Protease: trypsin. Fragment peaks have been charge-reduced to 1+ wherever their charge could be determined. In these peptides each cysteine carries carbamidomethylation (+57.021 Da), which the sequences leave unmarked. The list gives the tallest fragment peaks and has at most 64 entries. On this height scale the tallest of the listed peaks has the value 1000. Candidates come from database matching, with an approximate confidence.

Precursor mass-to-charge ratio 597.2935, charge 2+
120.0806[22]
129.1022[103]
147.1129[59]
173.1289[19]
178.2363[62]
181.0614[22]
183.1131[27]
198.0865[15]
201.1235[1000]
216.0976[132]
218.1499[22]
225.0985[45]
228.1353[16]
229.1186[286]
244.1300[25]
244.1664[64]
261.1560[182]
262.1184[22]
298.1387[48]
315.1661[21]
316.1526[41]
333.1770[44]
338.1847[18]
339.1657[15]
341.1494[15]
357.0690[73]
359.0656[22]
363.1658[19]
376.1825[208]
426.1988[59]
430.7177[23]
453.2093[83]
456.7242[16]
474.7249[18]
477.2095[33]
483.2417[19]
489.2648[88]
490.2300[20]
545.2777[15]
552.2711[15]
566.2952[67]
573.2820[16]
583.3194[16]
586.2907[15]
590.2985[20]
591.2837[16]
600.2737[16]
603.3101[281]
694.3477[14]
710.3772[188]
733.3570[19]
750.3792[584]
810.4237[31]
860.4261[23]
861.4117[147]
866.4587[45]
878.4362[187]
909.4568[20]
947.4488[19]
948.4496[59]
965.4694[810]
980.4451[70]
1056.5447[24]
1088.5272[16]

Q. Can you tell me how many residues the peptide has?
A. Peptide length = 10 residues.

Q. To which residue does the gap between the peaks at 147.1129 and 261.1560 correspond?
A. The gap amounts to 114.0431; the matching residue is asparagine (N) at residue mass 114.0429.

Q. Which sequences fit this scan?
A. DLSQFNIDNK (99%)

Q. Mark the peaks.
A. 120.08 immonium F, 129.10 y1-H2O, 147.11 y1, 198.09 internal SQ-H2O, 201.12 a2, 216.10 internal SQ, 228.14 internal NI, 229.12 b2, 244.13 y2-NH3, 261.16 y2, 262.12 internal FN, 298.14 b3-H2O, 316.15 b3, 363.17 internal SQF, 376.18 y3, 426.20 b4-H2O, 430.72 y7-H2O²⁺, 474.72 y8-NH3²⁺, 477.21 internal SQFN, 483.24 y8²⁺, 489.26 y4, 490.23 internal FNID, 591.28 b5, 603.31 y5, 733.36 y6-NH3, 750.38 y6, 860.43 y7-H2O, 861.41 y7-NH3, 878.44 y7, 948.45 y8-NH3, 965.47 y8

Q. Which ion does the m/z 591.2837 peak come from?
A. The peak at m/z 591.2837 belongs to b5, i.e. the first 5 residues (DLSQF), charge 1+.

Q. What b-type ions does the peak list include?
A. b2, b3 and b5.

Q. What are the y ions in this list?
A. y1, y2, y3, y4, y5, y6, y7 and y8.

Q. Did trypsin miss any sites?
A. Missed cleavages: none.